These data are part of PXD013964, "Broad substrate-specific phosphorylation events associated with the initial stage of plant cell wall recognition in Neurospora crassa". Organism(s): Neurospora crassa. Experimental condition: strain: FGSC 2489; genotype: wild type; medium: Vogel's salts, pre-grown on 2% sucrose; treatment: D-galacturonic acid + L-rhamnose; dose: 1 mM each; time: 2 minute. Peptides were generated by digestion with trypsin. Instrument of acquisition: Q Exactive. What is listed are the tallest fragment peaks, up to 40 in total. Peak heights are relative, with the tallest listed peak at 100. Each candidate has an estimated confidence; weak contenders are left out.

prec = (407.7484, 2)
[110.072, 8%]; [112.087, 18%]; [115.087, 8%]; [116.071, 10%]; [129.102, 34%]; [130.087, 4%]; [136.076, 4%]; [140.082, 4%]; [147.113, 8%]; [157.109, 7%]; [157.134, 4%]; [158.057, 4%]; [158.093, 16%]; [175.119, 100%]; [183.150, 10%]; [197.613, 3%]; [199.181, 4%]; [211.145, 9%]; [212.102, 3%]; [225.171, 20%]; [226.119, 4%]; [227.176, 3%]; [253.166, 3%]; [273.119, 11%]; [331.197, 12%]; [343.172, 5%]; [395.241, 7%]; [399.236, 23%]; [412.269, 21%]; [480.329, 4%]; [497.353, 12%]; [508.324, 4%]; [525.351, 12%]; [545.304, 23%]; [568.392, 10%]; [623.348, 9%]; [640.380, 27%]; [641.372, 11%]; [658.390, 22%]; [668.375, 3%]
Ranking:
- RLAAIDR: uncertain
- RLAALDR: uncertain
Mass alone cannot separate the I and L versions.
Interpreted peaks (best match): 175.119 is y1; 545.304 is y5; 658.390 is y6; 412.269 is b4; 525.351 is b5; 640.380 is b6; 157.109 is y1-H2O; 158.093 is y1-NH3; 273.119 is y2-NH3; 253.166 is b2-NH3; 395.241 is b4-NH3; 508.324 is b5-NH3; 623.348 is b6-NH3; 497.353 is a5; 399.236 is precursor-NH3^2; 112.087 is R-NH3 immonium